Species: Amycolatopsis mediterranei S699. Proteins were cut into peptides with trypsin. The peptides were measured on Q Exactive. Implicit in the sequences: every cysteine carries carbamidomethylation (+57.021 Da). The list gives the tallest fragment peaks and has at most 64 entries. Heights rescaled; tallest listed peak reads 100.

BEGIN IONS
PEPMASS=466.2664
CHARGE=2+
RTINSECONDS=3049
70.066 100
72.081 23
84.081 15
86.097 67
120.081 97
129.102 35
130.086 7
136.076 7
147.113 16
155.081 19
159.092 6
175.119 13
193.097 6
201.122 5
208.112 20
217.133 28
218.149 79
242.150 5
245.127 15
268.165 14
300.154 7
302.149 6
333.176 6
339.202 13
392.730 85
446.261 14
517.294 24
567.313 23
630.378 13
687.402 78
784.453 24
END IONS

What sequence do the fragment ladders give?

Taking the precursor at m/z 466.2664 with its charge of 2+, we get a neutral mass of 930.518 Da.

With water plus a proton (19.018) as the starting point, the y ladder from the C-terminus reads:
y1 147.113: +128.095 = K
y2 218.149: +71.036 = A
y3 333.176: +115.027 = D
y4 446.261: +113.085 = L/I
y5 517.294: +71.033 = A
y6 630.378: +113.084 = L/I
y7 687.402: +57.024 = G
y8 784.453: +97.051 = P
Going from the last y ion to the whole peptide (MH+): 147.07 = F

b series, N-terminal residue first, counted from a proton (1.007):
b2 245.127: +244.120 = maybe F + P, or L/I + M; order not shown
b3 302.149: +57.022 = G

The matching peptide is FPGLALDAK; 930.517 Da is its calculated mass. The mass differences alone cannot distinguish L from I.

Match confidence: 0.99
Fragment assignments: 70.066 = imm(P), 120.081 = imm(F), 392.730 = y8++, 218.149 = y2+, 687.402 = y7+, 86.097 = imm(L/I), 129.102 = y1-H2O+, 217.133 = a2+, 517.294 = y5+, 784.453 = y8+, 567.313 = int(PGLALD), 155.081 = int(PG), 147.113 = y1+, 84.081 = imm(K-NH3), 245.127 = b2+, 268.165 = int(PGL), 446.261 = y4+, 630.378 = y6+, 339.202 = int(PGLA), 300.154 = int(ALD), 130.086 = y1-NH3+, 302.149 = b3+, 333.176 = y3+, 242.150 = int(GLA), 201.122 = y2-NH3+